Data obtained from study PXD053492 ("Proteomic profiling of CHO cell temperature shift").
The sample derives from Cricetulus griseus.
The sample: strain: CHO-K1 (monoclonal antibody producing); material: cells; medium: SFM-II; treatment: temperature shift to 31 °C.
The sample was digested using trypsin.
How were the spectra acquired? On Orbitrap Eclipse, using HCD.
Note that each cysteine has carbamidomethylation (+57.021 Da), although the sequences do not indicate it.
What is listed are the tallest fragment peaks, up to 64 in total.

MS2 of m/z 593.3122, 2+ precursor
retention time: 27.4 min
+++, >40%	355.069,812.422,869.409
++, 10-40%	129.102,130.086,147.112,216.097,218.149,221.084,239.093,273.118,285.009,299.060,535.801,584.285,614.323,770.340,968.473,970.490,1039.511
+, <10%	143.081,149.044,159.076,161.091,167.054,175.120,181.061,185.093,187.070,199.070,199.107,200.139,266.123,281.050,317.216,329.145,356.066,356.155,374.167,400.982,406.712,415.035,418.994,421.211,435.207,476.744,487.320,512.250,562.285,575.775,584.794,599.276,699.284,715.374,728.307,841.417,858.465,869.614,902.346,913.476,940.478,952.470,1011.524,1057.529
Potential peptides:
1. DASGRPDAVVAK (0.98)
PTMs: none
Precursor mass error: -4.3 ppm
Backbone bonds with an ion: 7 of 11
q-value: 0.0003
Precursor neutral mass: 1184.610 Da
Assigned peaks: 129.102 [y1-H2O] | 130.086 [y1-NH3] | 147.112 [y1] | 159.076 [a2] | 187.070 [b2] | 200.139 [y2-H2O] | 216.097 [int(ASG)] | 218.149 [y2] | 317.216 [y3] | 435.207 [b9^2] | 487.320 [y5] | 535.801 [y11^2] | 584.794 [p-NH3^2] | 770.340 [b8] | 841.417 [a9] | 869.409 [b9] | 940.478 [a10] | 968.473 [b10] | 1011.524 [a11] | 1039.511 [b11]